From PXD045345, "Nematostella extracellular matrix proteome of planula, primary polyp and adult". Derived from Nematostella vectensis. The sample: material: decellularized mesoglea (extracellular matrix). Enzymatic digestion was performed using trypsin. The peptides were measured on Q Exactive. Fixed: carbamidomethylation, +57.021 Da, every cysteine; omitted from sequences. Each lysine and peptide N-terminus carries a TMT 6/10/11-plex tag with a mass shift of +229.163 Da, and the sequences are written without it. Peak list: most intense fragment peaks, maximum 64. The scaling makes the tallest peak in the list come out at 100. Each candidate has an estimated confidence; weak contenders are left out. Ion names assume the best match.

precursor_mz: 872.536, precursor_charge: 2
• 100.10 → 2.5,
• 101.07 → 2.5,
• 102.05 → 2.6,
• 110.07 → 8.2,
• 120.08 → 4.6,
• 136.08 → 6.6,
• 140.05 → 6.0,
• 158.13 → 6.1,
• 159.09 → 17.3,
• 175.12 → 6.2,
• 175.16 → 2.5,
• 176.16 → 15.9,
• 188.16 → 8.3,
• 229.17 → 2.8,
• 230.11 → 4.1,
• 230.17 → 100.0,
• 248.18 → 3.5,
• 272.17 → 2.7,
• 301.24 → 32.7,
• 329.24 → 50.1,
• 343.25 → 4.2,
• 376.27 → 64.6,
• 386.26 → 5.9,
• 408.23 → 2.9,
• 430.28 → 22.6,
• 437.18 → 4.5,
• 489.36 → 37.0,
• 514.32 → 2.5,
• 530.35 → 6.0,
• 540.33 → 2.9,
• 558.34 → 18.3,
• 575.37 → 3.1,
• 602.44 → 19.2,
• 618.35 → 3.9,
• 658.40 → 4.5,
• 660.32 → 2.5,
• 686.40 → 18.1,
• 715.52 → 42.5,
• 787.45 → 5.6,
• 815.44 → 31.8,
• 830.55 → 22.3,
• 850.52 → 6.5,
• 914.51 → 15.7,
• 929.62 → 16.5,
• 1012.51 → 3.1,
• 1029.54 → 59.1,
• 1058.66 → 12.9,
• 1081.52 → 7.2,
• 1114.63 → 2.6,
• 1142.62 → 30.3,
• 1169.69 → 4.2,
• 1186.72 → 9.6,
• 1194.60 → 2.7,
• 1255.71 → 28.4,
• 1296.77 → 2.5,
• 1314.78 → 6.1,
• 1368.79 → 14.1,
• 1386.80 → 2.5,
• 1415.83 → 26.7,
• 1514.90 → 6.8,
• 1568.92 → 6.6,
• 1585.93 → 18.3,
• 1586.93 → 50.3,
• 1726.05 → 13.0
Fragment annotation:
ion	m/z
tag ion	230.17
y1	376.27
b7	1029.54
b1	329.24
y4	715.52
y2	489.36
a1	301.24
b5	815.44
b8	1142.62
b9	1255.71
y10	1415.83
b2	430.28
y5	830.55
y3	602.44
b3	558.34
b4	686.40
y6	929.62
b6	914.51
b10	1368.79
y7	1058.66
y8	1186.72
y9	1314.78
a3	530.35
a5	787.45
a4	658.40
y8-NH3	1169.69
internal TQ	230.11
b7-NH3	1012.51
b3-H2O	540.33
a8	1114.63
immonium E	102.05
y9-H2O	1296.77
immonium Q	101.07
Proposed peptides: {"VTQQEVDLLLK": "99%"}
Mods: only the fixed ones
Elemental formula: C73[13C]8H140N16[15N]2O23
Explained intensity: 75%
Bonds covered: 10 of 10
Protein: EF-hand domain-containing protein (NEMVEDRAFT_v1g174876, A7SVT7)
Residues: 116-126
Taxon: Nematostella vectensis
Observed mass: 1743.057 Da
Order not fixed by the main ion series: none